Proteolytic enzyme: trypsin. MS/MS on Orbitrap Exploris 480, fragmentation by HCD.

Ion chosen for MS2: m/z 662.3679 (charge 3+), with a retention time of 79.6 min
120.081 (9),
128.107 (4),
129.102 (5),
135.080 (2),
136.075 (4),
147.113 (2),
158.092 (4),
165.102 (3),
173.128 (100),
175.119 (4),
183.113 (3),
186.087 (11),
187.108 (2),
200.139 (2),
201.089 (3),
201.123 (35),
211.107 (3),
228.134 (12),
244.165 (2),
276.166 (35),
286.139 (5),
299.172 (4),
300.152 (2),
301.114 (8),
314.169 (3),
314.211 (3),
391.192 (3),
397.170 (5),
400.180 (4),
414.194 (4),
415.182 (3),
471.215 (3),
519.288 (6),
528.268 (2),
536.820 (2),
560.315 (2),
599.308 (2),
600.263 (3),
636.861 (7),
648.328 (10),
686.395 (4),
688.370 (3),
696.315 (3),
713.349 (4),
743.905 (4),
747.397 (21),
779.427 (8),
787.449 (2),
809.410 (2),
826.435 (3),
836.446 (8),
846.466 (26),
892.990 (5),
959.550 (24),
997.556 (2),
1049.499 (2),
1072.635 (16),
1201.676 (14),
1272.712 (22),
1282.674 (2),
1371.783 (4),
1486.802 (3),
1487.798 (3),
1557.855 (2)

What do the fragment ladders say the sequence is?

Precursor m/z 662.3679 at 3+ works out to 1984.082 Da neutral mass.

y ions: C-terminus first, starting mass water plus a proton (19.018):
y1 175.119: +156.101 = R
y2 276.166: +101.047 = T
y3 391.192: +115.026 = D
y4 519.288: +128.096 = K
y5 648.328: +129.040 = E
y6 747.397: +99.069 = V
y7 846.466: +99.069 = V
y8 959.550: +113.084 = L/I
y9 1072.635: +113.085 = L/I
y10 1201.676: +129.041 = E
y11 1272.712: +71.036 = A
y12 1371.783: +99.071 = V
y13 1486.802: +115.019 = D
y14 1557.855: +71.053 = A
What remains between the final y ion and the whole peptide (MH+)? 427.23 = an unassigned stretch

b series, N-terminal end first, starting from the mass of a proton (1.007):
b2 201.123: +200.116 = a gap that fits L/I + S, or T + V (order open)
b3 314.211: +113.088 = L/I

Given the precursor mass, the b ion at 314.211 and the y ion at 1557.855 break bonds that are 114.03 apart: N

From these steps alone: <200.116>LNADVAELLVVEKDTR. L = Leu or Ile.

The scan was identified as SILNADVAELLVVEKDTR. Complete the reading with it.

SI weighs 200.116, for the gap of 200.116.
Whole peptide: calculated 1984.084 Da, measured 1984.082.

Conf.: very high, 99%
Peak labels: 158.092 y1-NH3, 173.128 a2, 175.119 y1, 183.113 b2-H2O, 186.087 int(NA), 200.139 int(LN-CO), 201.123 b2, 228.134 int(LN), 276.166 y2, 286.139 int(ADV), 299.172 int(LNA), 301.114 int(NAD), 314.169 int(AEL), 314.211 b3, 391.192 y3, 400.180 int(NADV), 415.182 int(DVAE), 519.288 y4, 536.820 y9^2+, 636.861 y11^2+, 648.328 y5, 686.395 y12^2+, 743.905 y13^2+, 747.397 y6, 779.427 y14^2+, 836.446 y15^2+, 846.466 y7, 892.990 y16^2+, 959.550 y8, 1072.635 y9, 1201.676 y10, 1272.712 y11, 1371.783 y12, 1486.802 y13, 1487.798 y13 M+1, 1557.855 y14